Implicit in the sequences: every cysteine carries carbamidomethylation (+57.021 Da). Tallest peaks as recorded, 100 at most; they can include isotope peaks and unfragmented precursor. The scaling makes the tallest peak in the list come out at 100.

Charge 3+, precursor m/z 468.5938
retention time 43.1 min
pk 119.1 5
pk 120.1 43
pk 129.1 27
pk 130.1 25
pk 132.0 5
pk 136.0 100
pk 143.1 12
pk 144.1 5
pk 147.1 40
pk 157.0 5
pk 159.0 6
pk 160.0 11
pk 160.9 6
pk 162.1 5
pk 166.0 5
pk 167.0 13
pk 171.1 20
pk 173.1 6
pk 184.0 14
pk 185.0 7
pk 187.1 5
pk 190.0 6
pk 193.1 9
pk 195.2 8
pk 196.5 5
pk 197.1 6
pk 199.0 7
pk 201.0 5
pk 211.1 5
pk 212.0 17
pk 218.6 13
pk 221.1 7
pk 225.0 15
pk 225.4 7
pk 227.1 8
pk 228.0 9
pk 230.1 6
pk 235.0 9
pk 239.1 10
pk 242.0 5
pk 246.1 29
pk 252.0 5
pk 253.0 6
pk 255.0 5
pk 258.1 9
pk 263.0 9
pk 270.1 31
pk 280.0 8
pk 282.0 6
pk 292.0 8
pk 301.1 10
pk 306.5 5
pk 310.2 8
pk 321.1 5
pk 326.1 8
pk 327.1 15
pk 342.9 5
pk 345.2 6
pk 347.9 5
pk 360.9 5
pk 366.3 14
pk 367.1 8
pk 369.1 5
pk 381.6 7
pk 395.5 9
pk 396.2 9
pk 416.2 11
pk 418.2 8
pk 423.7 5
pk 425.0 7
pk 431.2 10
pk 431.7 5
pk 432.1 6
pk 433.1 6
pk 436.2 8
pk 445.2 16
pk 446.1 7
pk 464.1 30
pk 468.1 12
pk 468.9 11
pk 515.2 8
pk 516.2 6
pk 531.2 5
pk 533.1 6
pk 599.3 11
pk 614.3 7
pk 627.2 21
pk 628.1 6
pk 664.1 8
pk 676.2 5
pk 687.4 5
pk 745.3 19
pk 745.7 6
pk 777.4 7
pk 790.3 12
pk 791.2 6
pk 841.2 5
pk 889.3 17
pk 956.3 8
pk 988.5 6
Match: PQTHYYVVAVVK
Confidence: confident
Molecular formula: C67H102N16O17
Calculated mass: 1402.7609 Da
Matched intensity: 34%
Measured neutral mass: 1402.760 Da
Cleavage: one end was not made by the enzyme
Labelled peaks:
136.0	immonium Y
147.1	y1
464.1	b4
246.1	y2
129.1	y1-H2O
627.2	b5
889.3	b7
445.2	b7²⁺
327.1	b3
790.3	b6
416.2	y4
395.5	b6²⁺
515.2	y5
777.4	y7
345.2	y3
628.1	b5 13C
988.5	b8
791.2	b6 13C

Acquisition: Protease for the digest: trypsin. MS/MS fragmentation: HCD. Fragment m/z values are accurate only to about 0.5.